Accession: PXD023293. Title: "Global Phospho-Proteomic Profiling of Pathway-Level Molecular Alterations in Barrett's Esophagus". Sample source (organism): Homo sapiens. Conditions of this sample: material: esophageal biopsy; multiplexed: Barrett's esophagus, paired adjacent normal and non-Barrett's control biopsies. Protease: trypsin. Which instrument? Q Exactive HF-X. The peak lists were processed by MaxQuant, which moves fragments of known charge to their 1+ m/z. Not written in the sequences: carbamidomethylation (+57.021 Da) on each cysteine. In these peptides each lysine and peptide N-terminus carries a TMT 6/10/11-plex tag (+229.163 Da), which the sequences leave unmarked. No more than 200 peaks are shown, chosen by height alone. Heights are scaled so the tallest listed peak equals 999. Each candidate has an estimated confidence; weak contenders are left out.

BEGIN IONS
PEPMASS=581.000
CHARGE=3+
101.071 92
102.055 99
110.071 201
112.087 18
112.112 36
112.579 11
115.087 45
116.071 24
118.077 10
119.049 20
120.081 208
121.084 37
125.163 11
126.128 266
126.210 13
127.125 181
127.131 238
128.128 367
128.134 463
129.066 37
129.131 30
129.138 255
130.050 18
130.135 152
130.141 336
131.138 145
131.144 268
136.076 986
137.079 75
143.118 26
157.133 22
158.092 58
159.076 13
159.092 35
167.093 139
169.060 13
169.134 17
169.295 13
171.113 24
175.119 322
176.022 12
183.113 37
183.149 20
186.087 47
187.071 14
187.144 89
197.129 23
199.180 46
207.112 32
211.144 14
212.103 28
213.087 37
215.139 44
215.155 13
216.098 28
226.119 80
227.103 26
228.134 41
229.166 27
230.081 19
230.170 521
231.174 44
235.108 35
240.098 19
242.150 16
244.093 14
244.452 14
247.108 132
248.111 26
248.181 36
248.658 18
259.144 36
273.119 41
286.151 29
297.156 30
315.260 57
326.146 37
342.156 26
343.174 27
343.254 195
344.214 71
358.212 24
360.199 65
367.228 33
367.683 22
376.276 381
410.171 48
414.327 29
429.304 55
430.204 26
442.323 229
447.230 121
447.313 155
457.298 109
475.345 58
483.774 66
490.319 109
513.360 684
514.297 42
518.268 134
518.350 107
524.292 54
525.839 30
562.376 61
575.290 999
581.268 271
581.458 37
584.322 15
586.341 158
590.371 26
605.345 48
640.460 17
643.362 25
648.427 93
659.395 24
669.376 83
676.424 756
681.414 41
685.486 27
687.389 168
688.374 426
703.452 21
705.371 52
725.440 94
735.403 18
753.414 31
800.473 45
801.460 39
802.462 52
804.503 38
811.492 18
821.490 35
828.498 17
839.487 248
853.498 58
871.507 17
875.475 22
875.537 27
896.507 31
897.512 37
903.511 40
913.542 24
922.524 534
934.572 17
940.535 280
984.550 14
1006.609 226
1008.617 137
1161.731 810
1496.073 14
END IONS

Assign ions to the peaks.
- 175.119: y1
- 360.199: y3
- 447.230: y4
- 518.268: y5
- 575.290: y6
- 688.374: y7
- 801.460: y8
- 343.254: b1
- 442.323: b2
- 513.360: b3
- 676.424: b4
- 839.487: b5
- 940.535: b6
- 158.092: y1-NH3
- 286.151: y2-NH3
- 343.174: y3-NH3
- 430.204: y4-NH3
- 922.524: b6-H2O
- 315.260: a1
- 414.327: a2
- 648.427: a4
- 811.492: a5
- 129.066: int GA
- 143.118: int VA-CO
- 159.076: int AS
- 171.113: int VA
- 186.087: int GQ
- 187.144: int TL-CO
- 197.129: int TL-H2O
- 207.112: int AY-CO
- 215.139: int TL
- 216.098: int GAS
- 235.108: int AY
- 242.150: int IGA
- 273.119: int SGQ
- 101.071: Imm-Q
- 112.087: Imm-R-NH3
- 136.076: Imm-Y
- 230.170: tag ion
- 126.128: reporter ion
- 127.125: reporter ion
- 127.131: reporter ion
- 128.128: reporter ion
- 128.134: reporter ion
- 129.131: reporter ion
- 129.138: reporter ion
- 130.135: reporter ion
- 130.141: reporter ion
- 131.138: reporter ion
- 131.144: reporter ion
- 137.079: Imm-Y isotope
- 231.174: tag ion isotope

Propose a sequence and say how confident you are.
LVAYYTLIGASGQR
Conf.: confident, 99%
Alternatives: none

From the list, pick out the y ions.
y1, y3, y4, y5, y6, y7 and y8.

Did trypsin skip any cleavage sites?
Zero.

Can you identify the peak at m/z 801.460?
m/z 801.460 represents y8, namely the last 8 residues (LIGASGQR), charge 1+.